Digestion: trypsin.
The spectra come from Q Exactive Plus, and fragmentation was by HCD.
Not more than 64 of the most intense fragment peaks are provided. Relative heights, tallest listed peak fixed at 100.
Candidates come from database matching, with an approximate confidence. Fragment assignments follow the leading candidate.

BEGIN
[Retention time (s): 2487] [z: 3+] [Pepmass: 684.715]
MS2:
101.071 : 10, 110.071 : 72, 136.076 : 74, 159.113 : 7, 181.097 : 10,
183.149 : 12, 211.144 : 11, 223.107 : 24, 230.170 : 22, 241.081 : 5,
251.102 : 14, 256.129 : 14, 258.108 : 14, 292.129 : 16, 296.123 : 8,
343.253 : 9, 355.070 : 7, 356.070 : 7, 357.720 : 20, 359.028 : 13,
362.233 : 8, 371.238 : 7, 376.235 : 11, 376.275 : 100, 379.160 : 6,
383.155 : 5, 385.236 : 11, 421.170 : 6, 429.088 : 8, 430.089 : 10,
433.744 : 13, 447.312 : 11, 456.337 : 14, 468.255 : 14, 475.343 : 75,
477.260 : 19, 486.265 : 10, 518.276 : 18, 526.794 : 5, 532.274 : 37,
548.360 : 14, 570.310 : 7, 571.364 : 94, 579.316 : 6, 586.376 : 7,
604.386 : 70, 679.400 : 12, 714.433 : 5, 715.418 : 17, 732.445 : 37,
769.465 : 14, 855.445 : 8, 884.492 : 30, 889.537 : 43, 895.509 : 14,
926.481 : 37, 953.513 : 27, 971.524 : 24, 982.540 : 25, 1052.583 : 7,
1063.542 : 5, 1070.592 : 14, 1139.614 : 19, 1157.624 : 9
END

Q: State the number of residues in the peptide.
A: Residues: 14.

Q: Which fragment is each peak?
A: y1 at 376.275, b3 at 571.364, y2 at 475.343, immonium Y at 136.076, y3 at 604.386, y4 at 732.445, b6 at 884.492, b7-H2O at 953.513, y6 at 982.540, b7 at 971.524, SY-CO internal at 223.107, tag ion at 230.170, y4-H2O^2 at 357.720, b9-H2O at 1139.614, y4-NH3 at 715.418, YQ internal at 292.129, y5 at 895.509, QE internal at 258.108, SY internal at 251.102, b5 at 769.465, b8 at 1070.592, b2 at 456.337, immonium Q at 101.071, b9 at 1157.624, b1 at 343.253, y13^2 at 855.445, y3-H2O at 586.376, b8-H2O at 1052.583, YQE internal at 421.170, SYQ internal at 379.160, y4-H2O at 714.433

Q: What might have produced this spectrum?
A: (tmt)-LIDPTDSVSYQEVK(tmt)
Certainty: 99%

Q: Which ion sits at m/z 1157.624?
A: You are looking at b9 at m/z 1157.624, which corresponds to the first 9 residues (LIDPTDSVS), charge 1+.